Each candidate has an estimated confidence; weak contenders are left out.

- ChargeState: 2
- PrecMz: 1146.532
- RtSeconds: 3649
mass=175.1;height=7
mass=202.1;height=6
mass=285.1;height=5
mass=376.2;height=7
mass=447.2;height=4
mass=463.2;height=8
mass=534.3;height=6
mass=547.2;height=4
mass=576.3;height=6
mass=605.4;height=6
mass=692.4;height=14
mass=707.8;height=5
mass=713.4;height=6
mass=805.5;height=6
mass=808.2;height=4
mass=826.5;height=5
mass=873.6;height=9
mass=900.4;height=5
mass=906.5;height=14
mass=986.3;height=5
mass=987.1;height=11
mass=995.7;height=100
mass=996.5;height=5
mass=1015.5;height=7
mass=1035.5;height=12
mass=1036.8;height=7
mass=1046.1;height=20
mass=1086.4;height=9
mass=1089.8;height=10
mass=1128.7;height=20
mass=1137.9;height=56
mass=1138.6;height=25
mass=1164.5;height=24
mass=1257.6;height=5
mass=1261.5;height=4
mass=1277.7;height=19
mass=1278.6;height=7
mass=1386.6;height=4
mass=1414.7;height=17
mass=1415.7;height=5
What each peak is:
y1	175.1
y3	376.2
y4	463.2
y5	534.3
y6	605.4
y7	692.4
y8	805.5
y9	906.5
y10	1035.5
y11	1164.5
y12	1277.7
y13	1414.7
y13(2+)	707.8
y15(2+)	808.2
y16(2+)	873.6
y18(2+)	995.7
y19(2+)	1046.1
y20(2+)	1089.8
b2	202.1
b5	547.2
b9	1015.5
b10	1128.7
b11	1257.6
b12	1386.6
b3-H2O	285.1
precursor-H2O(2+)	1137.9
y12 M+1	1278.6
y13 M+1	1415.7
Putative IDs: {"NSTPFMAEHLEETLSAASSNR": "almost certain"}
Modified residues: none; Monoisotopic mass: 2291.0488 Da; Intensity explained: 82%; Bonds covered: 17 of 20; Precursor neutral mass: 2291.049 Da; Order not fixed by the main ion series: P4-F5, A7-E8, S19-N20

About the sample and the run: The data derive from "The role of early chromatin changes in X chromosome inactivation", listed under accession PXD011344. The material is from Mus musculus. Experimental condition: strain: TX1072 female embryonic stem cell line or derived clone; material: embryonic stem cell nuclear extract; extract: anti-FLAG immunoprecipitation, on-bead digest. Peptides were generated by digestion with trypsin. Setup: Orbitrap Fusion, HCD. Expect fragment mass errors of up to 0.5 m/z.